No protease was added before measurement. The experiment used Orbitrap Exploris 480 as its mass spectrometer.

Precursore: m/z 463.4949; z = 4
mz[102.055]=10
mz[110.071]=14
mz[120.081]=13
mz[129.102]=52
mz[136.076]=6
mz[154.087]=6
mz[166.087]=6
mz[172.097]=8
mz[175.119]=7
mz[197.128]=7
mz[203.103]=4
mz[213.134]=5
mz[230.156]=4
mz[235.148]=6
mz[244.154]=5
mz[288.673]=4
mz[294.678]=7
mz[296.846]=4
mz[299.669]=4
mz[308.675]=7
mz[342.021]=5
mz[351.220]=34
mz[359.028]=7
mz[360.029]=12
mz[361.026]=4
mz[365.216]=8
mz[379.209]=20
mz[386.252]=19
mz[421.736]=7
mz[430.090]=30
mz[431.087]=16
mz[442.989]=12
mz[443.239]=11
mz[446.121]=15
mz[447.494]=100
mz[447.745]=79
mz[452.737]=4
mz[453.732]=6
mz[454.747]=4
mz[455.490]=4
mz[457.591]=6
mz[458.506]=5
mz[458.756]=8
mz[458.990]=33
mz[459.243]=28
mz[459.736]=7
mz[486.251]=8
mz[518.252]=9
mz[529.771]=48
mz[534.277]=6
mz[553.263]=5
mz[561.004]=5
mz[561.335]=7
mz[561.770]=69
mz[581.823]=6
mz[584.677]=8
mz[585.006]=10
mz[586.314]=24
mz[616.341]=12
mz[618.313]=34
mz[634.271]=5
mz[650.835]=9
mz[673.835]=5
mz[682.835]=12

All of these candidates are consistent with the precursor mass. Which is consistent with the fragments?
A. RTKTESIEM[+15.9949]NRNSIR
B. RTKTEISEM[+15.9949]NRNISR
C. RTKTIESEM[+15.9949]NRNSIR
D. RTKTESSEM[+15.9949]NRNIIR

The answer is B.

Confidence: 99%
Matched peaks: Imm-E (102.055) | y1+ (175.119) | b4-H2O++ (235.148) | b4++ (244.154) | b5-H2O++ (299.669) | b5++ (308.675) | b6++ (365.216) | b3+ (386.252) | y7-CH4SO++ (421.736) | precursor-CH4SO++++ (447.494) | precursor-CH4SO++++ iso1 (447.745) | y7++ (453.732) | precursor-H2O++++ (458.990) | precursor-NH3++++ (459.243) | y8-CH4SO++ (486.251) | y8++ (518.252) | y9-CH4SO++ (529.771) | y9-NH3++ (553.263) | y9++ (561.770) | y10-CH4SO++ (586.314) | b5+ (616.341) | y10++ (618.313) | y11-CH4SO++ (650.835) | y11-H2O++ (673.835) | y11++ (682.835)